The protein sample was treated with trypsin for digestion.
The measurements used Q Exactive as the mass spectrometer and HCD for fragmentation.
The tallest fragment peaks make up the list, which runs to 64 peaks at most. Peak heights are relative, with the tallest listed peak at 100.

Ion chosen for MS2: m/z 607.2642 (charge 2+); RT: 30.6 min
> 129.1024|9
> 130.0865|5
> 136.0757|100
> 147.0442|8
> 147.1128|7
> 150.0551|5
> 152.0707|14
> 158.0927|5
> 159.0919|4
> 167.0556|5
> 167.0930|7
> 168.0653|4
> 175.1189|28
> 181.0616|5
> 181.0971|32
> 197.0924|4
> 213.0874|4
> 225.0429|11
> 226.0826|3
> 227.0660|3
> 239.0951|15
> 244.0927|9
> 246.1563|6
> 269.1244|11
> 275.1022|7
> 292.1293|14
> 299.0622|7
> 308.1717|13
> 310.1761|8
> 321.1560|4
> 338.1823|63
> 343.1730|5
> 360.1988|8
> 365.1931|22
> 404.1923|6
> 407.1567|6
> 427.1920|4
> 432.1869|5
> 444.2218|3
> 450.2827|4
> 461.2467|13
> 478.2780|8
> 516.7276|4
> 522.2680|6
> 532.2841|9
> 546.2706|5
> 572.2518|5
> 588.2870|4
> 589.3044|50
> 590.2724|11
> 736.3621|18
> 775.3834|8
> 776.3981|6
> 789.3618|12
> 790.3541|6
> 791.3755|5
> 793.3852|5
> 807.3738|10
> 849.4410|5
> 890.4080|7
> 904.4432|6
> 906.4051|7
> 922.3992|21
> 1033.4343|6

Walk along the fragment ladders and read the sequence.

The precursor, m/z 607.2642 with charge state 2+, has neutral mass 1212.514 Da.

Here is the y series, read from the C-terminus and starting from water plus a proton (19.018):
y1 175.1189: +156.1011 = R
y2 246.1563: +71.0374 = A
y3 360.1988: +114.0425 = N
y4 461.2467: +101.0479 = T
y5 532.2841: +71.0374 = A
y6 589.3044: +57.0203 = G
y? 807.3738: +218.0694 = possibly A + M(+15.99), or M + S
y? 922.3992: +115.0254 = D
Remaining mass between the last y ion and MH+: 291.12 = possibly Q + Y

Take a proton (1.007) as the start and read the b series from the N-terminus:
b2 292.1293: +291.1220 = possibly Q + Y
b3 407.1567: +115.0274 = D

Combined: <gap 291.1220>D<gap 218.0694>GATNAR. These steps give only the mass of each gap.

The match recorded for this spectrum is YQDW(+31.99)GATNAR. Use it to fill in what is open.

The gap of 291.1220 is YQ, calculated 291.122.
The gap of 218.0694 is W(+31.99), calculated 218.069.
Total: 1212.516 Da calculated, 1212.514 Da from the precursor.

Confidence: fairly high, 90%
Peak annotations: 175.12 [y1 +R]; 246.16 [y2 +A]; 360.20 [y3 +N]; 461.25 [y4 +T]; 532.28 [y5 +A]; 589.30 [y6 +G]; 807.37 [y7 +W(+31.99)]; 404.19 [y7^2+]; 922.40 [y8 +D]; 292.13 [b2 +YQ]; 407.16 [b3 +D]; 158.09 [y1-17]; 343.17 [y3-17]; 444.22 [y4-17]; 789.36 [y7-18]; 790.35 [y7-17]; 1033.43 [y9-17]; 516.73 [y9-18^2+]; 275.10 [b2-17]; 244.09 [QD internal]; 136.08 [immonium Y]; 159.09 [immonium W]